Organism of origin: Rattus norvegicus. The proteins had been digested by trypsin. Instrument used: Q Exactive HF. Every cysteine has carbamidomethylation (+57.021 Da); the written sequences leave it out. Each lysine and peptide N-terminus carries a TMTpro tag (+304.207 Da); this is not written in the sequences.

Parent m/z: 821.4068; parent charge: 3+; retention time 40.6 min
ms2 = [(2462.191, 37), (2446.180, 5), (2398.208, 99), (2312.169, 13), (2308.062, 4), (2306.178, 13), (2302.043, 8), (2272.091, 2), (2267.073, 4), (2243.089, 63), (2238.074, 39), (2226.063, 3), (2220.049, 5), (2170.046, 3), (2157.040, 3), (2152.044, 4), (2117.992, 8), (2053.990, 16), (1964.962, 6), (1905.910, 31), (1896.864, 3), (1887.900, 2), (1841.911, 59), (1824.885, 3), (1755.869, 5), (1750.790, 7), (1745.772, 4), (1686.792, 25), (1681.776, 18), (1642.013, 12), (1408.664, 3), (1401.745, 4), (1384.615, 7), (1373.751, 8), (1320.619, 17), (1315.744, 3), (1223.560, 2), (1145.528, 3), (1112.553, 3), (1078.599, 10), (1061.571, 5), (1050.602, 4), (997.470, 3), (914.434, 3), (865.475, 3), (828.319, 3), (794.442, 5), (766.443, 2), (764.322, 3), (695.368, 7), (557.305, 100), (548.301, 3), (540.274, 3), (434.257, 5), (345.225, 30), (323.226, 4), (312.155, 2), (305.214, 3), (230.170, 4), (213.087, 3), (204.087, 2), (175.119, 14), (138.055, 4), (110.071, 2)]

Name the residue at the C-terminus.
Arginine (R)

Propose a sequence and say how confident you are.
ENFVAGRPPEM[Oxidation]GQGDPDVAR
Estimated confidence: very strong
Also possible: none close

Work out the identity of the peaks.
175.119 y1 +R | 345.225 y3 +VA | 557.305 y5 +PD | 914.434 y9 | 1384.615 y13 | 434.257 b1 +E | 548.301 b2 +N | 695.368 b3 +F | 794.442 b4 +V | 865.475 b5 +A | 1078.599 b7 +GR | 1401.745 b10 +PPE | 1905.910 b15 | 2117.992 b17 +PD | 540.274 y5-NH3 | 997.470 y10-CH4SO | 1223.560 y12-CH4SO | 1320.619 y13-CH4SO | 1964.962 y19-CH4SO | 1061.571 b7-NH3 | 1841.911 b15-CH4SO | 1887.900 b15-H2O | 2053.990 b17-CH4SO | 766.443 a4 | 1050.602 a7 | 1373.751 a10 | 312.155 int PDV | 305.214 whole tag

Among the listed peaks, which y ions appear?
y1, y3, y5, y9 and y13.

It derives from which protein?
Fucose kinase (Fcsk, A0ABK0LNN2), residues 328 to 347.